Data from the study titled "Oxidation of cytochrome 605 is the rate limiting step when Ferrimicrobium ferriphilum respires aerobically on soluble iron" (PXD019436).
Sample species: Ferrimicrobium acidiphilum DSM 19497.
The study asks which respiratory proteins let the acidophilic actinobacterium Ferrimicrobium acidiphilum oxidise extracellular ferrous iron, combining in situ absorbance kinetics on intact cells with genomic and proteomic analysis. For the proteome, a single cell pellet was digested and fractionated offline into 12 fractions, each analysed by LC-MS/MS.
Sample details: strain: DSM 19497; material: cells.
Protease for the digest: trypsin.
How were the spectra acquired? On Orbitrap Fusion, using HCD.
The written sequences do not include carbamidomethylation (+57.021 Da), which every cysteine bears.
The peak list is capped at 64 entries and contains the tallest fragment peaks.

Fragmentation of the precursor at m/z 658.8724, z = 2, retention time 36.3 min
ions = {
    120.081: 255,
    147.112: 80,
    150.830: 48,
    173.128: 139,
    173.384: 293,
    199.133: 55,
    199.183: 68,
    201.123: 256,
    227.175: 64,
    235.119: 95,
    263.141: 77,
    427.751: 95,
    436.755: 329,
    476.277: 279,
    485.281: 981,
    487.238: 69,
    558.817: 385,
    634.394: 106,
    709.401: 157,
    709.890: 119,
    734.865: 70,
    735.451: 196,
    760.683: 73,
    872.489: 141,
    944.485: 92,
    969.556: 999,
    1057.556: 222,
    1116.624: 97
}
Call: SLFPHTFGGIIK (0.99)
Mods: none
Calculated monoisotopic mass: 1315.7289 Da
Mass error: +1.1 ppm
Cleavages seen: 6 of 11
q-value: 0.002
From protein: DUF1634 domain-containing protein (FEAC_19260, A0A0D8FT74)
Organism: Ferrimicrobium acidiphilum
Observed mass: 1315.730 Da
Cleavage: one end was not made by the enzyme
Stretches of unproven order: S1-L2, H5-T6, F7-I10
Explained peaks: imm. F (120.081), y1 (147.112), a2 (173.128), II-CO internal (199.183), b2 (201.123), II internal (227.175), PH internal (235.119), y8-H2O++ (427.751), y8++ (436.755), y9-H2O++ (476.277), y9++ (485.281), y10++ (558.817), y6 (634.394), y9 (969.556), b10 (1057.556), y10 (1116.624)